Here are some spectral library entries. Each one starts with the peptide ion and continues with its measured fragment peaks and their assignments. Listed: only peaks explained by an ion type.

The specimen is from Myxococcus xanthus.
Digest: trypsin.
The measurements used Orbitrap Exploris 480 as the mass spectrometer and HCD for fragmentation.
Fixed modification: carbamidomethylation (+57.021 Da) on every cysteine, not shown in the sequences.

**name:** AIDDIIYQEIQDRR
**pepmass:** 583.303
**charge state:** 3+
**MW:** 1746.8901
Product m/z	rel. int.	label
300.155	0.02	b3
331.222	0.13	y2
344.146	0.08	int. IDD
344.198	0.03	y5²⁺
415.184	0.03	b4
429.226	0.02	y3-NH3
457.231	0.03	int. IDDI
534.253	0.02	int. IYQE
554.278	0.08	y8²⁺
610.821	0.17	y9²⁺
667.366	0.17	y10²⁺
724.878	0.18	y11²⁺
773.391	0.02	y12-H2O²⁺
773.892	0.05	y12-NH3²⁺
782.392	1.00	y12²⁺
838.945	0.03	y13²⁺
839.443	0.05	y13²⁺ 13C
1090.534	0.05	y8-NH3
Probability: 99%